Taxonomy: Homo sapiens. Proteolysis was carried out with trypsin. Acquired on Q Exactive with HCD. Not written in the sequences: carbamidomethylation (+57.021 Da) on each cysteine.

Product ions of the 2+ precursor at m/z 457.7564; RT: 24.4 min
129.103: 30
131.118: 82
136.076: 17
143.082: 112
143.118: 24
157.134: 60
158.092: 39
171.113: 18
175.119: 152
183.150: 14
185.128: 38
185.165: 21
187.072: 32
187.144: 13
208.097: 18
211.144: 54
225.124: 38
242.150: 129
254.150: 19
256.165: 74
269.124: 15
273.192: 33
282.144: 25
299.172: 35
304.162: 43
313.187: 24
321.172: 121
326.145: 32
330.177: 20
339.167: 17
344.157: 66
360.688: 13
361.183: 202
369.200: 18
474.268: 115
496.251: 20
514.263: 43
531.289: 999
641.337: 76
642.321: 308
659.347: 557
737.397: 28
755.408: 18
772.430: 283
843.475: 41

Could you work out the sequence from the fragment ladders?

The uncharged mass of the precursor at m/z 457.7564 (2+) is 913.498 Da.

The y series is read from the C-terminus and starts from water plus a proton (19.018):
y1 175.119: +156.101 = R
y2 304.162: +129.043 = E
y3 361.183: +57.021 = G
y4 474.268: +113.085 = L/I
y5 531.289: +57.021 = G
y6 659.347: +128.058 = Q
y7 772.430: +113.083 = L/I
y8 843.475: +71.045 = A
Step from the final y ion to the whole peptide (MH+): 71.03 = A

b ladder (N-terminus first), start = proton (1.007):
b2 143.082: +142.075 = tentatively A + A
b3 256.165: +113.083 = L/I

Peptide match AALQGLGER; calc. mass 913.498 Da. The masses do not tell L from I, so that choice is not read from the ladders.

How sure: 0.99
Fragment assignments:
531.289 y(5)
659.347 y(6)
642.321 y(6)-NH3
772.430 y(7)
361.183 y(3)
175.119 y(1)
242.150 LQ internal
321.172 y(6)-H2O 2+
474.268 y(4)
143.082 b(2)
641.337 y(6)-H2O
256.165 b(3)
344.157 y(3)-NH3
157.134 AL-CO internal
514.263 y(5)-NH3
304.162 y(2)
843.475 y(8)
158.092 y(1)-NH3
185.128 AL internal
299.172 LQG internal
187.072 GE internal
313.187 ALQ internal
143.118 GL-CO internal
330.177 y(6) 2+
755.408 y(7)-NH3
171.113 GL internal